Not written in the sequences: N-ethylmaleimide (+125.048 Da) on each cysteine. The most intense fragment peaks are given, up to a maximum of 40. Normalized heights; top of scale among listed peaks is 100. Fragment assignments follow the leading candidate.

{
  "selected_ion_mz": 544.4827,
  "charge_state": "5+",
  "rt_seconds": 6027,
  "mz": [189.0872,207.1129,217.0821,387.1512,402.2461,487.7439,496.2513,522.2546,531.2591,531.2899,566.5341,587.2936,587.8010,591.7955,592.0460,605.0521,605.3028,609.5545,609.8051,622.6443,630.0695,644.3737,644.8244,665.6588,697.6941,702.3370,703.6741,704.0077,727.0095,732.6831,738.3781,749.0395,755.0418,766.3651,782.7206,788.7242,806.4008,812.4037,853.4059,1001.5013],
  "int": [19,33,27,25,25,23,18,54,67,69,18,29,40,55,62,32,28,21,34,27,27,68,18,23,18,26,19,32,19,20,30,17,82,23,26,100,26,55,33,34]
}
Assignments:
  697.6941 y18+++
  738.3781 y6
  755.0418 y20+++
  788.7242 y21+++
  812.4037 y22+++
Assignment: ALVATGDAHSHTSFTKLDKGEYTIR
Confidence: 0.60
Other possibilities: none
Measured neutral mass: 2717.377 Da
Likely interfering peptide: HKHSQELNSINDQLENLR, charge 4, m/z 544.53; its peaks: y3 402.2461, y4 531.2899, y5 644.3737, y8 1001.5013

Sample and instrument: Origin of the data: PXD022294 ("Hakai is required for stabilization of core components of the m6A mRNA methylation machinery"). The sample material stems from Drosophila melanogaster. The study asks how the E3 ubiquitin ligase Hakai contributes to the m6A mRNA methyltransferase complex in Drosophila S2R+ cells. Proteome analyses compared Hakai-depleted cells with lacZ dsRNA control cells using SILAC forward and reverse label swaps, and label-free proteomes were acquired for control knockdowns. Sample conditions: strain: S2R+; material: cells; genotype: control knockdown (lacZ dsRNA). Proteolysis was carried out with trypsin. The measurements used Q Exactive Plus as the mass spectrometer and HCD for fragmentation.